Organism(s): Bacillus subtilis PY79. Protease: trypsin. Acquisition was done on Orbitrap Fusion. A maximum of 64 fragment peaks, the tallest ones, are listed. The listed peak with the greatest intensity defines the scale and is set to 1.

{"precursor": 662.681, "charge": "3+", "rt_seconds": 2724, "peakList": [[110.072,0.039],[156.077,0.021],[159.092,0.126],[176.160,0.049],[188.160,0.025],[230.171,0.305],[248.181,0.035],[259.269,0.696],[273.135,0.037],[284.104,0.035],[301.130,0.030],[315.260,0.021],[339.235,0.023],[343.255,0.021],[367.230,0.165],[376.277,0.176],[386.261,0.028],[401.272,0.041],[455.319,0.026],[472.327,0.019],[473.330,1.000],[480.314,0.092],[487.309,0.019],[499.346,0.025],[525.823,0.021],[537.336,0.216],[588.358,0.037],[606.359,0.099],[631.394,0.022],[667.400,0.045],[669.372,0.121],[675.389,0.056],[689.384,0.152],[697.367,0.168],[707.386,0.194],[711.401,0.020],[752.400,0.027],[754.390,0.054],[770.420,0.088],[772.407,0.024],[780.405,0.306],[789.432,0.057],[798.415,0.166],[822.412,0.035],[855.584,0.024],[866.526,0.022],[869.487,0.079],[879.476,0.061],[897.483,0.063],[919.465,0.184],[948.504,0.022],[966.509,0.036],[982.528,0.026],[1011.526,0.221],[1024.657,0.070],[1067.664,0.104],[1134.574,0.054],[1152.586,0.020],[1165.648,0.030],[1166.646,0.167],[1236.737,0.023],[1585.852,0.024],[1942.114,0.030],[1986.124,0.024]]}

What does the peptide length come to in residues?
Residue count: 13.

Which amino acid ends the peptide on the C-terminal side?
Residue: lysine (K).

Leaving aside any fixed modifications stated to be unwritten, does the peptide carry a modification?
Yes, the following: a TMT 6/10/11-plex tag on the N-terminus, carbamidomethylation on C4 and a TMT 6/10/11-plex tag on K13.

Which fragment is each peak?
- 376.277: y1
- 473.330: y2
- 588.358: y3
- 675.389: y4
- 789.432: y5
- 367.230: b1
- 480.314: b2
- 537.336: b3
- 697.367: b4
- 798.415: b5
- 897.483: b6
- 1011.526: b7
- 455.319: y2-H2O
- 772.407: y5-NH3
- 780.405: b5-H2O
- 879.476: b6-H2O
- 339.235: a1
- 669.372: a4
- 770.420: a5
- 869.487: a6
- 273.135: int. NW-CO
- 301.130: int. NW
- 110.072: immonium H
- 159.092: immonium W
- 230.171: whole tag

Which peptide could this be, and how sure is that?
{"(tmt)-HLGC(cam)TVNWNSDPK(tmt)": "near certain"}